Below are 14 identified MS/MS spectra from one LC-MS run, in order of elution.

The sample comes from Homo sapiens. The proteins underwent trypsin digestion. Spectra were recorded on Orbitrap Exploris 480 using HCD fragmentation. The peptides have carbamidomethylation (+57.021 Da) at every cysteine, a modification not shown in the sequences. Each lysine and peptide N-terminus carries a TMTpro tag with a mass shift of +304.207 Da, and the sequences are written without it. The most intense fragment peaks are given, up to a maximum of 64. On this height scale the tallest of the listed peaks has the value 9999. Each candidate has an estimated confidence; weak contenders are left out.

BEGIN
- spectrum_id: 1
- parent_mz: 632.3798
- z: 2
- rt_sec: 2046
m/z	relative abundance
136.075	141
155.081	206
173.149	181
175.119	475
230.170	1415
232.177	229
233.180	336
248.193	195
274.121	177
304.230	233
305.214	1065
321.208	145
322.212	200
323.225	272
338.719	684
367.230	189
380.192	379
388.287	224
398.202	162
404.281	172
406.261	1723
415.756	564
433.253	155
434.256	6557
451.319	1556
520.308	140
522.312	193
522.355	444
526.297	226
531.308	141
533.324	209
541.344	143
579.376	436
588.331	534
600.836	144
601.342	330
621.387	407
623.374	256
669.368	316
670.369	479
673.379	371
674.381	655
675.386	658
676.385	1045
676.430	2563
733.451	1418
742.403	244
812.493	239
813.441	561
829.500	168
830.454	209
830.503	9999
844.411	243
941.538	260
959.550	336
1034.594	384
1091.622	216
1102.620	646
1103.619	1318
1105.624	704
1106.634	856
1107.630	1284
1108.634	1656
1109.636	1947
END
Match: EPGPGAK
Confidence: 99%
Close rivals: none found
Chemical formula: C44[13C]14H96N10[15N]4O16
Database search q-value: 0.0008
Protein: Thyroid receptor-interacting protein 6 (TRIP6, Q15654)
Protein positions: 218-224
Peak identities:
PG internal 155.08
tag ion 305.21
y4^2 338.72
y5^2 367.23
PGPGA internal 380.19
a1 406.26
y6^2 415.76
b1 434.26
y1 451.32
y2 522.36
b2 531.31
y3 579.38
b3 588.33
prec-H2O^2 623.37
y4 676.43
y5 733.45
b5 742.40
b6 813.44
y6 830.50

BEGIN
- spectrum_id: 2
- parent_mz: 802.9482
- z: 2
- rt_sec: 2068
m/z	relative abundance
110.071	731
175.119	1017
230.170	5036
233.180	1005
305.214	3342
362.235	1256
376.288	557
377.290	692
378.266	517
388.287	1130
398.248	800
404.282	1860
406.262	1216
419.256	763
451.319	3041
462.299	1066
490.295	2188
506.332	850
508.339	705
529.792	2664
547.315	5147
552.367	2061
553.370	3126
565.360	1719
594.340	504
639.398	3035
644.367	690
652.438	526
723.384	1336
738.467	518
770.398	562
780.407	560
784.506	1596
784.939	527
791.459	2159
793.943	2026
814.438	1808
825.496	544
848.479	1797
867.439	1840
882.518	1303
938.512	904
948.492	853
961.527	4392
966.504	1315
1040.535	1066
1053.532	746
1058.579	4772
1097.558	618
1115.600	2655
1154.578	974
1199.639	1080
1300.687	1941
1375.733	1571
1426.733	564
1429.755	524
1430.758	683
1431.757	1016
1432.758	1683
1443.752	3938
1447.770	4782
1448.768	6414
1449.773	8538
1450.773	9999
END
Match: TTSEGSVSTK
Confidence: 99%
Close rivals: none found
Chemical formula: C55[13C]14H119N13[15N]4O25
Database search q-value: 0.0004
Protein: Raftlin (RFTN1, Q14699)
Protein positions: 415-424
Peak identities:
tag ion 305.21
a1 378.27
b1 406.26
y1 451.32
y2 552.37
b3 594.34
y3 639.40
b4 723.38
y4 738.47
b5 780.41
prec-H2O^2 793.94
y5 825.50
b6 867.44
y6 882.52
a7 938.51
b7-H2O 948.49
b7 966.50
b8 1053.53
b9 1154.58
y9 1199.64

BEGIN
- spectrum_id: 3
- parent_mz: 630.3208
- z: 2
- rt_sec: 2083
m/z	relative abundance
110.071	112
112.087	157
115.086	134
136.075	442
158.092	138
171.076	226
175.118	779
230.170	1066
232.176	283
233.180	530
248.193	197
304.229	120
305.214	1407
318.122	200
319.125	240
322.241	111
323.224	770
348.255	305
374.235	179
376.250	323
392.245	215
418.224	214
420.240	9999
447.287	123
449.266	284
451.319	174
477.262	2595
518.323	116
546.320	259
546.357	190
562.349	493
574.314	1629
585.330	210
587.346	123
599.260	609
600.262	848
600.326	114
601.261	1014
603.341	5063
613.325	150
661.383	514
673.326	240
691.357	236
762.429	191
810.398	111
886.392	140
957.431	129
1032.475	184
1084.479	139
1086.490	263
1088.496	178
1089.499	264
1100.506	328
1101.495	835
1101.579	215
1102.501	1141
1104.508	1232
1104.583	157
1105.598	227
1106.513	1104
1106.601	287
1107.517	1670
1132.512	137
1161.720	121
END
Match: AAVDTYCR
Confidence: 90%
Close rivals: none found
Chemical formula: C47[13C]7H87N13[15N]2O17S
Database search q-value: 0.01
Peak identities:
R-NH3 immonium 112.09
Y immonium 136.08
y1-NH3 158.09
y1 175.12
tag ion 305.21
y2-NH3 318.12
a1 348.26
b1 376.25
b2 447.29
b3 546.36
y4 599.26
b4 661.38
b5 762.43

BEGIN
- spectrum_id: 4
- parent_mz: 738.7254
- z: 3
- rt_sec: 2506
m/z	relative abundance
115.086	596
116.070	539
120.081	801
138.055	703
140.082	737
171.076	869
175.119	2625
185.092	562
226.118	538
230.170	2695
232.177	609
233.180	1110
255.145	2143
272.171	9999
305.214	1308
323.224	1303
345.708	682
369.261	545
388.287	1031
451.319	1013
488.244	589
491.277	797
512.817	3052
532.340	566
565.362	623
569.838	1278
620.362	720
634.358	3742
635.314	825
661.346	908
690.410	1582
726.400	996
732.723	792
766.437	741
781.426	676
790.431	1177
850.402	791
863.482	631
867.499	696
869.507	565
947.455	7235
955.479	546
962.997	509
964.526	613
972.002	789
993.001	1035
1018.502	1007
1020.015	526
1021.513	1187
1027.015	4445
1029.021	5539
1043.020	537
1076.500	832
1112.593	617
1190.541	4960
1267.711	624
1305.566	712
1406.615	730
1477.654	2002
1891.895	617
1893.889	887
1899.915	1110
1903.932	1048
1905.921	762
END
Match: KATDNEPSQFSEPR
Confidence: 99%
Close rivals: none found
Chemical formula: C83[13C]14H154N22[15N]4O32
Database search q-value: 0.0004
Protein: EMILIN-2 (EMILIN2, Q9BXX0)
Protein positions: 142-155
Peak identities:
F immonium 120.08
y1 175.12
PS internal 185.09
y2-NH3 255.15
y2 272.17
tag ion 305.21
b1^2 369.26
y4 488.24
b4^2 512.82
b5^2 569.84
b6^2 634.36
y5 635.31
b8^2 726.40
prec-H2O^3 732.72
b9-H2O^2 781.43
b9^2 790.43
y7 850.40
y8 947.46
b12-H2O^2 963.00
b12^2 972.00
y9 1076.50
y10 1190.54
b6 1267.71
y11 1305.57
y12 1406.62
y13 1477.65

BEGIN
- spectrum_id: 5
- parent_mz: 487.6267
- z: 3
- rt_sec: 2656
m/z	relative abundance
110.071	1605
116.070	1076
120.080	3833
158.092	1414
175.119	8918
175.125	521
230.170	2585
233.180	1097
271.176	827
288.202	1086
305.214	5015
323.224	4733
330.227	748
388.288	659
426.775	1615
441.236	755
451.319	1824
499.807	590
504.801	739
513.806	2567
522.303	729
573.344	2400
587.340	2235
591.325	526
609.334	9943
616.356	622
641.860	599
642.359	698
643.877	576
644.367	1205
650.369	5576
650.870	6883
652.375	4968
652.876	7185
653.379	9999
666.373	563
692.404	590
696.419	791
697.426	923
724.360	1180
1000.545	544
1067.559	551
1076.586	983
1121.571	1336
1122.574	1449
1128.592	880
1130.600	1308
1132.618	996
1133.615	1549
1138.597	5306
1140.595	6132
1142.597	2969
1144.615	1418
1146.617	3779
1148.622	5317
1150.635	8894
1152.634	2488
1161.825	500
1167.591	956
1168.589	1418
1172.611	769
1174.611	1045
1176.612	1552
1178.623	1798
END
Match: KDSSFIR
Confidence: 99%
Close rivals: none found
Chemical formula: C53[13C]14H111N13[15N]4O18
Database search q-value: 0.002
Protein: Complement component C6 (C6, P13671)
Protein positions: 309-315
Peak identities:
F immonium 120.08
y1-NH3 158.09
y1 175.12
y2-NH3 271.18
y2 288.20
tag ion 305.21
b2^2 426.78
b4-H2O^2 504.80
b4^2 513.81
y4 522.30
b5^2 587.34
y5-H2O 591.33
y5 609.33
b6^2 643.88
y6 724.36

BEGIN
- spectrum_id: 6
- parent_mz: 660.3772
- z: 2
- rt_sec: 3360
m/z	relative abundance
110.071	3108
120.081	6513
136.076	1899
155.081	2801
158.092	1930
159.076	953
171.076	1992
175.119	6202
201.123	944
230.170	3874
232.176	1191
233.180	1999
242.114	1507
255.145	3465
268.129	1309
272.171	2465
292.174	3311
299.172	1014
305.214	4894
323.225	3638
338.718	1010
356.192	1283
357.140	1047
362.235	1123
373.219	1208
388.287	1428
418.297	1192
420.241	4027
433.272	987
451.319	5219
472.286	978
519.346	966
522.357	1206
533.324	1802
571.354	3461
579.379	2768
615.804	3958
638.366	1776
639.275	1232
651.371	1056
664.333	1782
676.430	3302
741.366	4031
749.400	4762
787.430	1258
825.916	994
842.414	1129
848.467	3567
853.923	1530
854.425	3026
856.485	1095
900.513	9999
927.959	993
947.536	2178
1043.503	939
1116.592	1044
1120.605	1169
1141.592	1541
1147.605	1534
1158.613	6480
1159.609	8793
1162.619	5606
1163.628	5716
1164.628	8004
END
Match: DISEVVTPR
Confidence: 99%
Close rivals: none found
Chemical formula: C51[13C]7H99N13[15N]2O19
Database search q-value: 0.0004
Protein: Complement factor B (CFB, P00751)
Protein positions: 671-679
Peak identities:
y1-NH3 158.09
y1 175.12
y2-NH3 255.15
y2 272.17
tag ion 305.21
y3-NH3 356.19
y3 373.22
b1 420.24
y4 472.29
b2 533.32
y5 571.35
prec-H2O^2 651.37
b4 749.40
y7 787.43
b5 848.47
y8 900.51
b6 947.54

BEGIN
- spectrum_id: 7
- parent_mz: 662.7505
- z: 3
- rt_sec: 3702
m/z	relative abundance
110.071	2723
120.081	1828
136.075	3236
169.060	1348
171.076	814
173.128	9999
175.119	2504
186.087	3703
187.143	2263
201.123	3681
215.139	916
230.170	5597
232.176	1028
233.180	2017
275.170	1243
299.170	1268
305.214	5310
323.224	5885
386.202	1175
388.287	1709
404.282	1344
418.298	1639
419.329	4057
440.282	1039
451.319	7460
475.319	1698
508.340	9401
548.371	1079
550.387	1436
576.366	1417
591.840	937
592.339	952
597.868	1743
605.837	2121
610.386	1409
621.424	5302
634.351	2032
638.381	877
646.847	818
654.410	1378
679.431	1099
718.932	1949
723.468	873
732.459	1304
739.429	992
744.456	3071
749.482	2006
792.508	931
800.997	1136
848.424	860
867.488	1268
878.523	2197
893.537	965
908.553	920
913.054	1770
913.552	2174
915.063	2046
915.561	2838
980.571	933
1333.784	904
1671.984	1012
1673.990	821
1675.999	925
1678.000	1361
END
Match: IKSQELEVK
Confidence: 90%
Close rivals: none found
Chemical formula: C71[13C]21H159N15[15N]6O25
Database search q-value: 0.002
Protein: Cytoplasmic dynein 1 heavy chain 1 (DYNC1H1, Q14204)
Protein positions: 3224-3232
Peak identities:
tag ion 305.21
b1 418.30
y1 451.32
y2 550.39
b5^2 597.87
b6^2 654.41
y3 679.43
b7^2 718.93
y4 792.51

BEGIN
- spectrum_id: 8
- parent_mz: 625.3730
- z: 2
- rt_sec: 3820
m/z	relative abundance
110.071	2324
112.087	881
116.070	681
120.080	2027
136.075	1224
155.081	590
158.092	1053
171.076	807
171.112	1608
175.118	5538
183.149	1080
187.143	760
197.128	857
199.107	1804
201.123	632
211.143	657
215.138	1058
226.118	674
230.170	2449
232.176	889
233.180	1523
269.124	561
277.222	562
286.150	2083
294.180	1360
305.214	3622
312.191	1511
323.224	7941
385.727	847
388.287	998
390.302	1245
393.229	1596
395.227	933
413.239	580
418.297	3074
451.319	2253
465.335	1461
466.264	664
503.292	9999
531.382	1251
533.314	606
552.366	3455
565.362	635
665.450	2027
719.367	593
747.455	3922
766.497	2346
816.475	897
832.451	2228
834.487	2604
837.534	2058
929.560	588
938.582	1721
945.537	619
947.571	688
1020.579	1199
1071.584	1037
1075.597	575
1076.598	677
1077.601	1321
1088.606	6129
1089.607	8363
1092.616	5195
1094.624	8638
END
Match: ILTDSIQR
Confidence: 99%
Close rivals: none found
Chemical formula: C48[13C]7H97N13[15N]2O17
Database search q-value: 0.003
Protein: Endoplasmic reticulum metallopeptidase 1 (ERMP1, Q7Z2K6)
Protein positions: 363-370
Peak identities:
R-NH3 immonium 112.09
y1-NH3 158.09
y1 175.12
y2-NH3 286.15
tag ion 305.21
a1 390.30
b1 418.30
y4 503.29
b2 531.38
y6 719.37
b4 747.46
b5-H2O 816.48
y7 832.45
b5 834.49
b6-H2O 929.56
b6 947.57

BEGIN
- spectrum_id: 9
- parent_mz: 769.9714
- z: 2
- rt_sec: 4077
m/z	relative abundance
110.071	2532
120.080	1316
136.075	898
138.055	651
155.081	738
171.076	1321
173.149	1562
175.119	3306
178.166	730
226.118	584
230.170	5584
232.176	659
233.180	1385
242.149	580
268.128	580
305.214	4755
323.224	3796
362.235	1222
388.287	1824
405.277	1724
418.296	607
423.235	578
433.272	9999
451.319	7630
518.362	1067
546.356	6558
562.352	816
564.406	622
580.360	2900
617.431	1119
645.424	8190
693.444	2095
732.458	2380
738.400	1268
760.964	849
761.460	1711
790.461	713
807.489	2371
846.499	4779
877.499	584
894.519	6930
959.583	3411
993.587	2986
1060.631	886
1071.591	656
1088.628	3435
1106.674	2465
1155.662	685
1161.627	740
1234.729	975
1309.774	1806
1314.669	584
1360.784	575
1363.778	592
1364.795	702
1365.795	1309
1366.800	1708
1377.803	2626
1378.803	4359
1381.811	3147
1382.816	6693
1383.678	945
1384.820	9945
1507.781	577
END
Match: QLVSNLEK
Confidence: 99%
Close rivals: none found
Chemical formula: C56[13C]14H121N13[15N]4O20
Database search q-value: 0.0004
Protein: Myosin-11 (MYH11, P35749)
Protein positions: 1441-1448
Peak identities:
tag ion 305.21
a1 405.28
b1 433.27
y1 451.32
a2 518.36
b2 546.36
y2-H2O 562.35
y2 580.36
a3 617.43
b3 645.42
y3 693.44
b4 732.46
prec-H2O^2 760.96
prec-NH3^2 761.46
y4-NH3 790.46
y4 807.49
b5 846.50
y5-NH3 877.50
y5 894.52
b6 959.58
y6 993.59
a7 1060.63
b7-NH3 1071.59
b7 1088.63
y7 1106.67

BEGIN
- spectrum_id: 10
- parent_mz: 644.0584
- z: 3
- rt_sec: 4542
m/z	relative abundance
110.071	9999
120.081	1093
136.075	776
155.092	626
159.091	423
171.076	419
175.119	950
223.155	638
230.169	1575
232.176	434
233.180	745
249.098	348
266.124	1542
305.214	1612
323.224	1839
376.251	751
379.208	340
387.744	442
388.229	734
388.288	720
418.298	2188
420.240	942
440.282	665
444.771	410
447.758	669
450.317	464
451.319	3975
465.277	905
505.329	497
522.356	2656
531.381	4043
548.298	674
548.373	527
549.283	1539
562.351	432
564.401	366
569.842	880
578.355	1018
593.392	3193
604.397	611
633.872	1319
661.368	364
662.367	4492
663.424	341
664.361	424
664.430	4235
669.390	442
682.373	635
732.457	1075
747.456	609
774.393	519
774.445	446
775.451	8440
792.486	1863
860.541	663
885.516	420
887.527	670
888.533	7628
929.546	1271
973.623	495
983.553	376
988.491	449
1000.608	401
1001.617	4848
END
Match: DEILLLHQAAAK
Confidence: 99%
Close rivals: none found
Chemical formula: C75[13C]14H150N18[15N]4O24
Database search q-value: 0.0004
Protein: Sarcolemmal membrane-associated protein (SLMAP, Q14BN4)
Protein positions: 582-593
Peak identities:
H immonium 110.07
HQ internal 266.12
tag ion 305.21
LHQ internal 379.21
b1 420.24
y1 451.32
y6^2 465.28
y2-NH3 505.33
y2 522.36
b2 549.28
b7^2 569.84
y8^2 578.36
y3 593.39
b8^2 633.87
b3 662.37
y4 664.43
b9^2 669.39
y11-NH3^2 747.46
b4 775.45
y5 792.49
a5 860.54
b5 888.53
y6 929.55
a6 973.62
b6 1001.62

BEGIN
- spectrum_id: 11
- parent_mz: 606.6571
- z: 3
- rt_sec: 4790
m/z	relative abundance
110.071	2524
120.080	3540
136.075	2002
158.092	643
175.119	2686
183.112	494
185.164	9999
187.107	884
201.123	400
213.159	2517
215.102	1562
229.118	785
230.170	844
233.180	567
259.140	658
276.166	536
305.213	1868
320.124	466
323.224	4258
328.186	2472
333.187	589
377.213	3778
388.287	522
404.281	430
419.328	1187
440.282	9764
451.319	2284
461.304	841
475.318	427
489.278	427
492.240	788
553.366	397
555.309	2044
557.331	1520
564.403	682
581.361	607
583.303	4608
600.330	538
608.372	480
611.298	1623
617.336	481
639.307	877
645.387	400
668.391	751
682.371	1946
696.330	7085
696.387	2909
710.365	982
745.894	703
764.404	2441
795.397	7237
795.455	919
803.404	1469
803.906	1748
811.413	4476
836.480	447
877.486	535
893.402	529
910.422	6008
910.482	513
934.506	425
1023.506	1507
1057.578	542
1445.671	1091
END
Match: LVDYLDVGFDTTR
Confidence: 98%
Close rivals: none found
Chemical formula: C76[13C]7H129N17[15N]2O26
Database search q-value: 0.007
Protein: Collagen alpha-3(VI) chain (COL6A3, P12111)
Protein positions: 1258-1270
Peak identities:
F immonium 120.08
Y immonium 136.08
y1-NH3 158.09
y1 175.12
y2-NH3 259.14
y2 276.17
tag ion 305.21
GFD internal 320.12
LDV internal 328.19
y3 377.21
y4 492.24
y5 639.31
y6 696.33
y7 795.40
b4 795.46
y8-NH3 893.40
y8 910.42
y9 1023.51

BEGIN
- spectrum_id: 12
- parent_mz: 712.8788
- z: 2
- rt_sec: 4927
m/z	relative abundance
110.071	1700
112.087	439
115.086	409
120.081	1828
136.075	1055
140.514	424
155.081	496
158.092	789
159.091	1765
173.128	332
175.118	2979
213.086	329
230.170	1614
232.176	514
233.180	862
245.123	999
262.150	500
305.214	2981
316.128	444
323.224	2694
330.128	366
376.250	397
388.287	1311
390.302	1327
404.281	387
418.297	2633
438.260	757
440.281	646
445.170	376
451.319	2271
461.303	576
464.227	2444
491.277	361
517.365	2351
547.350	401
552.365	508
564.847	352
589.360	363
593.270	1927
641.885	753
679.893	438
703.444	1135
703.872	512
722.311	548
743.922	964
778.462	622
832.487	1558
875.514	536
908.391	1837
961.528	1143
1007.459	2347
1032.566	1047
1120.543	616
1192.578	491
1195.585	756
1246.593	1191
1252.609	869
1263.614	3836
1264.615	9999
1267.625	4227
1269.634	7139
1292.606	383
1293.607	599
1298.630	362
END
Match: LVWEEAMSR
Confidence: 99%
Close rivals: none found
Chemical formula: C57[13C]7H102N14[15N]2O18S
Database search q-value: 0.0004
Protein: Extracellular matrix protein 1 (ECM1, Q16610)
Protein positions: 235-243
Peak identities:
R-NH3 immonium 112.09
y1-NH3 158.09
W immonium 159.09
y1 175.12
y2-NH3 245.12
y2 262.15
tag ion 305.21
EEA internal 330.13
a1 390.30
b1 418.30
WEE internal 445.17
y4 464.23
b2 517.37
y5 593.27
b3 703.44
prec-H2O^2 703.87
y6 722.31
b4 832.49
y7 908.39
b5 961.53
y8 1007.46
b6 1032.57

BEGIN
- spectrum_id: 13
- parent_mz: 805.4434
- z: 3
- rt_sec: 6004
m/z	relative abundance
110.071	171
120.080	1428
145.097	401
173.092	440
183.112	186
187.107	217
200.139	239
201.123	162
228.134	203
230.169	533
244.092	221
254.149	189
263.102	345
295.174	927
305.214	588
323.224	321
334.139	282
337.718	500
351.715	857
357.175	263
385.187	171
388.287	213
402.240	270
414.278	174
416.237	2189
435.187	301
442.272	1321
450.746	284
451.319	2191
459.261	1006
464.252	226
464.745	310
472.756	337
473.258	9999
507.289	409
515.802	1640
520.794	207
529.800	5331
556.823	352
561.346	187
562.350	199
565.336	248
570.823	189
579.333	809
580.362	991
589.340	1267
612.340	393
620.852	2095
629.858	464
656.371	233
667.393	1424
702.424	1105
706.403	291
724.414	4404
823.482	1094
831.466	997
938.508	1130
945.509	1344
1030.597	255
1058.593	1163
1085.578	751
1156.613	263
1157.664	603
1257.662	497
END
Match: HFLENLVTAFDVGSEK
Confidence: 99%
Close rivals: none found
Chemical formula: C98[13C]14H174N22[15N]4O32
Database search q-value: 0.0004
Protein: Collagen alpha-1(XIV) chain (COL14A1, Q05707)
Protein positions: 179-194
Peak identities:
H immonium 110.07
F immonium 120.08
TA-CO internal 145.10
TA internal 173.09
VT-H2O internal 183.11
NL-CO internal 200.14
VT internal 201.12
NL internal 228.13
EN internal 244.09
FD internal 263.10
b2^2 295.17
tag ion 305.21
AFD internal 334.14
b3^2 351.72
LEN internal 357.18
a1 414.28
b4^2 416.24
TAFD internal 435.19
b1 442.27
y1 451.32
b5-H2O^2 464.25
b5-NH3^2 464.75
b5^2 473.26
b6-H2O^2 520.79
b6^2 529.80
a2 561.35
y2-H2O 562.35
b7-NH3^2 570.82
b7^2 579.33
y2 580.36
b2 589.34
b8-H2O^2 620.85
b8^2 629.86
b9-H2O^2 656.37
y3 667.39
b3 702.42
y4-H2O 706.40
y4 724.41
y5 823.48
b4 831.47
y6 938.51
b5 945.51
a6 1030.60
b6 1058.59
y7 1085.58
y8 1156.61
b7 1157.66
y9 1257.66

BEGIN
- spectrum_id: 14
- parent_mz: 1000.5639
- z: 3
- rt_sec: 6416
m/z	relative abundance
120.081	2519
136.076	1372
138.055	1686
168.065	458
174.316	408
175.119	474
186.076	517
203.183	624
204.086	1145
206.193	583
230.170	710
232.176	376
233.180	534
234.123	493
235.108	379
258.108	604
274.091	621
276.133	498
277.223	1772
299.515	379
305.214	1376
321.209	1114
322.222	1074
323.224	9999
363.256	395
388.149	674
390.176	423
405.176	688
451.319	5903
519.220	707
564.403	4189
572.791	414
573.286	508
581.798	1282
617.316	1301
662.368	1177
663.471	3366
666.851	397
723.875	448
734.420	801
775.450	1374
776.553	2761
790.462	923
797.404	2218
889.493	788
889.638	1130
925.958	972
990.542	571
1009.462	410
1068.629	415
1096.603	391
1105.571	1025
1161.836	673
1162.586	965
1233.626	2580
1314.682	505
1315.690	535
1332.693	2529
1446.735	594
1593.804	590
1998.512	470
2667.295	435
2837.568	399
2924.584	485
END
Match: ELDINTDGAVNFQEFLILVIK
Confidence: 99%
Close rivals: none found
Chemical formula: C126[13C]14H225N27[15N]4O40
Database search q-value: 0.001
Protein: Protein S100-A8 (S100A8, P05109)
Protein positions: 57-77
Peak identities:
F immonium 120.08
QE internal 258.11
FQ internal 276.13
tag ion 305.21
NFQ internal 390.18
FQE internal 405.18
y1 451.32
NFQE internal 519.22
y2 564.40
b3 662.37
y3 663.47
b4 775.45
y4 776.55
b5 889.49
y5 889.64
b6 990.54
b7 1105.57
b8 1162.59
b9 1233.63
b10-H2O 1314.68
b10-H2O iso1 1315.69
b10 1332.69
b11 1446.74
b12 1593.80